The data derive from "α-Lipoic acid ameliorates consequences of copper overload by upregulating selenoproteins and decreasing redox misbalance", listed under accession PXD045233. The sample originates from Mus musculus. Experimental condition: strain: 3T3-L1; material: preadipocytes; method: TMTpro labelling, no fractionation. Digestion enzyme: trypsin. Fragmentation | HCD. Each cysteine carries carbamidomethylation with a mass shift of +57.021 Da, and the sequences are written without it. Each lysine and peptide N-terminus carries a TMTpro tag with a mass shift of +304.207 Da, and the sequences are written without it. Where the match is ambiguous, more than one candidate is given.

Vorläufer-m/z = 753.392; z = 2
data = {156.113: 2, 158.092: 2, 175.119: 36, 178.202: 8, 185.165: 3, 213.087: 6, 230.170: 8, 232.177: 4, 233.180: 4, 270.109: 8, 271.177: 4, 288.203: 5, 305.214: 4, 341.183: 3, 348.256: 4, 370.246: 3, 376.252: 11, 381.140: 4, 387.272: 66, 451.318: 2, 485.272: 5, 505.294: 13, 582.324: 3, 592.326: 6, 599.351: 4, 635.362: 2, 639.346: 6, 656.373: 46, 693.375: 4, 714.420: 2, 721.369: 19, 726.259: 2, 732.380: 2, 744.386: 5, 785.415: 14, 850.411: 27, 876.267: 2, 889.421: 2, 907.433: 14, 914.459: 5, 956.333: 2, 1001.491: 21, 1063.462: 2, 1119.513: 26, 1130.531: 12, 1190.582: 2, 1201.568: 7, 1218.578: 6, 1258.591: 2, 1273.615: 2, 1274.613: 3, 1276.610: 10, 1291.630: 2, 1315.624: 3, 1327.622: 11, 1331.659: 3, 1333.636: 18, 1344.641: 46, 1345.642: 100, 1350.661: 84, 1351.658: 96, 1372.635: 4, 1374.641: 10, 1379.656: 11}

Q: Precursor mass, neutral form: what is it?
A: The expression (m/z − 1.00728) × 2 evaluates to 1504.769 Da.

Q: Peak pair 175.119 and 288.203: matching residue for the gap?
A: The step is 113.084; leucine or isoleucine (L/I) has residue mass 113.084 and matches it.

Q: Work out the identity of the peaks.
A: y1 at 175.119; y2 at 288.203; y3 at 387.272; y5 at 599.351; y6 at 656.373; y7 at 785.415; y8 at 914.459; y9 at 1001.491; y10 at 1130.531; b1 at 376.252; b2 at 505.294; b3 at 592.326; b4 at 721.369; b5 at 850.411; b6 at 907.433; b8 at 1119.513; b9 at 1218.578; b10 at 1331.659; y1-NH3 at 158.092; y2-NH3 at 271.177; y3-NH3 at 370.246; y4-NH3 at 485.272; y5-NH3 at 582.324; y6-NH3 at 639.346; b6-H2O at 889.421; a1 at 348.256; a4 at 693.375; a9 at 1190.582; precursor-H2O++ at 744.386; internal PD at 213.087; internal GPD at 270.109; cleaved tag at 305.214

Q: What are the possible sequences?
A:
1. AESEEGPDVLR (confidence 0.99)

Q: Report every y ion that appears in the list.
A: y1, y2, y3, y5, y6, y7, y8, y9 and y10.

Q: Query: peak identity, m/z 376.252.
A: The signal at m/z 376.252 is annotated b1: the first residue (A), charge 1+.